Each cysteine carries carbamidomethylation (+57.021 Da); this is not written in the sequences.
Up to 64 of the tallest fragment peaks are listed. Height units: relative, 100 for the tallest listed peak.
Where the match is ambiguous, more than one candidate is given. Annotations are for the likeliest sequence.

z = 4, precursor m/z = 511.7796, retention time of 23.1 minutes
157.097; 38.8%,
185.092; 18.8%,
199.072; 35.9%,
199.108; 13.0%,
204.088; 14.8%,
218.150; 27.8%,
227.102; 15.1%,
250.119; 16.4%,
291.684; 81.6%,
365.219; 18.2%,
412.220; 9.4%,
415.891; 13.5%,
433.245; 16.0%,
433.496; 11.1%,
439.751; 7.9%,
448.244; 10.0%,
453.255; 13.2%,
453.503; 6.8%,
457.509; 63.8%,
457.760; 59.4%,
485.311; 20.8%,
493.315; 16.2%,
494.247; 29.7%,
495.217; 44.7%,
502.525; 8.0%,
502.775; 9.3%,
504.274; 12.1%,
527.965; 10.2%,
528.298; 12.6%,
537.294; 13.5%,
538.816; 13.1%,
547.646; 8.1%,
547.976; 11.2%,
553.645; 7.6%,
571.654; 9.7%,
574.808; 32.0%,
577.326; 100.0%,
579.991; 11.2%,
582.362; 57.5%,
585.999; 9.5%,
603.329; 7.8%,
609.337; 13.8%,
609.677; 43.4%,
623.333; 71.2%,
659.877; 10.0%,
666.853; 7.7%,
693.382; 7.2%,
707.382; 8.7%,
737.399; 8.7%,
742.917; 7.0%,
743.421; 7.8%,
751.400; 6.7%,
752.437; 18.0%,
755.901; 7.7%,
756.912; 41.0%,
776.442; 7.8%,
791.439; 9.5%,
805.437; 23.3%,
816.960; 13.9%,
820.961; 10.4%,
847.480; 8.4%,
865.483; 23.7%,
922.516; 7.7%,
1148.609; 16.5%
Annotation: y_2 +KA at 218.150, y_5 +PAV at 485.311, y_6 +P at 582.362, y_6++ at 291.684, y_8 +GH at 776.442, y_9 +A at 847.480, y_11++ +TK at 538.816, y_13++ +LE at 659.877, y_15++ +GK at 752.437, y_16++ +E at 816.960, y_17++ +P at 865.483, y_17+++ at 577.326, y_17++++ at 433.245, y_18+++ +P at 609.677, y_18++++ at 457.509, int PPAV at 365.219, int PEGK at 412.220, int PPAVK at 493.315, y_17++++ isotope at 433.496, y_18++++ isotope at 457.760
Peptide matches:
#1 (carb)-SSPPEGKLETKAGHPPAVKA 90%
Elemental formula: C89H146N26O29; Mass error: +7.0 ppm; Intensity explained: 47%; Bonds covered: 11 of 19; From protein: Death-associated protein 1 (DAP, P51397); Taxon: Homo sapiens; Order not shown by the fragments: S1-S2, G6-K7, L8-E9, T10-K11, G13-H14, P16-V18, K19-A20

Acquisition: Taxonomy: Homo sapiens. Sample details: material: breast milk. Ion dissociation was performed by HCD.